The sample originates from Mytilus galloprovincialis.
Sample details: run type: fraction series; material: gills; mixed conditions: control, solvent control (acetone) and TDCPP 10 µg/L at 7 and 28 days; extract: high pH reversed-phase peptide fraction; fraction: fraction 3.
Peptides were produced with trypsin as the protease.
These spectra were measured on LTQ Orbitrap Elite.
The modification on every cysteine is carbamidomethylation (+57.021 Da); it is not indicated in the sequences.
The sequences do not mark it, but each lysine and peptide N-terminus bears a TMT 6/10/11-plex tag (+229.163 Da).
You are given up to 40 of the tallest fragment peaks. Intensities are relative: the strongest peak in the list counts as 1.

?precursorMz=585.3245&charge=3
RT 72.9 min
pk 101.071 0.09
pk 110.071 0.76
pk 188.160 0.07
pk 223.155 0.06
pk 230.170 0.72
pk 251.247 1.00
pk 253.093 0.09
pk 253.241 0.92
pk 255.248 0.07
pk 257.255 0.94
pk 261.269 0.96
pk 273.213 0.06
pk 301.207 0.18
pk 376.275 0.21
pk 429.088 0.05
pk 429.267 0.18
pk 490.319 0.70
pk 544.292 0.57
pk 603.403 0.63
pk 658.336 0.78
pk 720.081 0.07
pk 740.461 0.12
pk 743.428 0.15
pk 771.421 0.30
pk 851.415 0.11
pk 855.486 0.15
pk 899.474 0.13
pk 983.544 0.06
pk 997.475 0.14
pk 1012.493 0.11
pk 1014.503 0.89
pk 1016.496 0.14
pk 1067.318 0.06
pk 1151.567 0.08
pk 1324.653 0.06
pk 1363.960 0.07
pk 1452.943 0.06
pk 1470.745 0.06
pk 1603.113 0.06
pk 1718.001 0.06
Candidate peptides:
* AQDNLQDHLNK [confident]
Mods: only the fixed ones | Molecular formula: C69[13C]8H126N20[15N]2O24 | Calculated monoisotopic mass: 1752.9524 Da | Precursor mass error: -0.4 ppm | Explained intensity: 59% | Bonds covered: 10 of 10 | Source protein: Spectrin beta (MGAL_10B018928, A0A8B6F9T9) | Measured neutral mass: 1752.952 Da | Residues the ladder does not order: none
Annotated peaks:
* 376.275 = y1
* 490.319 = y2
* 603.403 = y3
* 740.461 = y4
* 855.486 = y5
* 983.544 = y6
* 301.207 = b1
* 429.267 = b2
* 544.292 = b3
* 658.336 = b4
* 771.421 = b5
* 899.474 = b6
* 1014.503 = b7
* 1151.567 = b8
* 997.475 = b7-NH3
* 273.213 = a1
* 743.428 = a5
* 253.093 = internal DH
* 101.071 = imm Q
* 110.071 = imm H
* 230.170 = tag ion